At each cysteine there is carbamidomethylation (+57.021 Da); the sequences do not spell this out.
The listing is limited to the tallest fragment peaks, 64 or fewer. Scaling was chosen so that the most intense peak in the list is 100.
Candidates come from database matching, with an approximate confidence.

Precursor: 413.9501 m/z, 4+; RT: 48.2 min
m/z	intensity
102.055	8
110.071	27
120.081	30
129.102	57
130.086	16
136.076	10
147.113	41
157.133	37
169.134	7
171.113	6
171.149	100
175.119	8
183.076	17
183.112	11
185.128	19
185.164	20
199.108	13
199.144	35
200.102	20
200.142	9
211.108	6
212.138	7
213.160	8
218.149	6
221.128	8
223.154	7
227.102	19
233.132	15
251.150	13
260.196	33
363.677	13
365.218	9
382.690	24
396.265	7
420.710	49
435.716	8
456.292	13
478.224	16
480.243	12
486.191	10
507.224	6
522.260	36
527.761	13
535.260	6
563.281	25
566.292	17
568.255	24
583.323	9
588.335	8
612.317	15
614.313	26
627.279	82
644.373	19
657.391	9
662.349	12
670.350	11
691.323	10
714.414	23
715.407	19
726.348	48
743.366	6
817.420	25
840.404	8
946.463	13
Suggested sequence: DGNQALVDPMGHDRK
P(correct): 99%
Modifications: none
Molecular formula: C67H109N23O24S
Calculated monoisotopic mass: 1651.7737 Da
Mass error: -1.4 ppm
Share of listed intensity explained: 26%
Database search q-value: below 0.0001
Precursor neutral mass: 1651.771 Da
Fragment annotation:
110.07  immonium H
129.10  y1-H2O
130.09  y1-NH3
147.11  y1
363.68  y6-NH3++
420.71  y7++
478.22  y8++
486.19  b5
527.76  y9++
612.32  y5
726.35  y6-NH3
743.37  y6
840.40  y7

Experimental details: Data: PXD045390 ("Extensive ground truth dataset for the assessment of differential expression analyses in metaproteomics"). Protein digestion was performed with trypsin. MS instrument: Orbitrap Exploris 480 | fragmentation: HCD.